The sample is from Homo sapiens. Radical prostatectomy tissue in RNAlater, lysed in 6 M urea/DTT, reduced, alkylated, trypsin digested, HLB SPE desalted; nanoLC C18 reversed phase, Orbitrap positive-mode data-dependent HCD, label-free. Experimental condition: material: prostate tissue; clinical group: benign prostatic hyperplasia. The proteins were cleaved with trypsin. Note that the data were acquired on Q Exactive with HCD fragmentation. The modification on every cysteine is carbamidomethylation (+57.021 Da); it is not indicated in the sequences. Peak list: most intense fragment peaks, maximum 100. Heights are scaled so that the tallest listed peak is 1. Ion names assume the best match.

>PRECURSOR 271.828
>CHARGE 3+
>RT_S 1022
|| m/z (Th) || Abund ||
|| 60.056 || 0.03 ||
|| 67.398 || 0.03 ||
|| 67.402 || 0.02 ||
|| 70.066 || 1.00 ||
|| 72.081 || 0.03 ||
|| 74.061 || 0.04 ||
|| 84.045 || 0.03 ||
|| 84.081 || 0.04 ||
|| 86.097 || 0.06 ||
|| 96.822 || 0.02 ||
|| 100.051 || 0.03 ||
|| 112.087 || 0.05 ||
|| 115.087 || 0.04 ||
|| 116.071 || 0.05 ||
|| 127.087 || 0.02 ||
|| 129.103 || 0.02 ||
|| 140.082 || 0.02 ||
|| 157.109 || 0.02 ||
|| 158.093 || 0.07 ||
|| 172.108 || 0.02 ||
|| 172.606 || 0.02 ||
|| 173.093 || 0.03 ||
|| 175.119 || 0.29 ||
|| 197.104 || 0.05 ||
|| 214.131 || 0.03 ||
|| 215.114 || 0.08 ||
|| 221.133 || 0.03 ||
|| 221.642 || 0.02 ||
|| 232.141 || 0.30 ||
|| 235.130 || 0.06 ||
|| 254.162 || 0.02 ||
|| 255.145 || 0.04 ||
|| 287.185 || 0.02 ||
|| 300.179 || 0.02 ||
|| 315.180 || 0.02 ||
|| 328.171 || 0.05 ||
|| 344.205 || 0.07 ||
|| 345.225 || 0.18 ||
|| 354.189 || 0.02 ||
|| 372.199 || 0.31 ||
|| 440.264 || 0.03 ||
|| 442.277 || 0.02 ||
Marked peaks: [(175.12, "y1 +R"), (232.14, "y2 +G"), (345.23, "y3 +L"), (442.28, "y4 +P"), (221.64, "y4++"), (214.13, "b2 +GR"), (315.18, "b3 +T"), (158.09, "b3++"), (372.20, "b4 +G"), (235.13, "b5++ +P"), (157.11, "y1-H2O"), (215.11, "y2-NH3"), (197.10, "b2-NH3"), (354.19, "b4-H2O"), (287.19, "a3"), (344.21, "a4"), (70.07, "imm P"), (74.06, "imm T"), (86.10, "imm L/I"), (112.09, "imm R-NH3")]
Top candidate: GRTGPLGR - 0.99
Modified residues: none
Theoretical neutral mass: 812.4617 Da
Intensity explained: 81%
Bonds covered: 6 of 7
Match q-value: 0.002
Measured neutral mass: 812.462 Da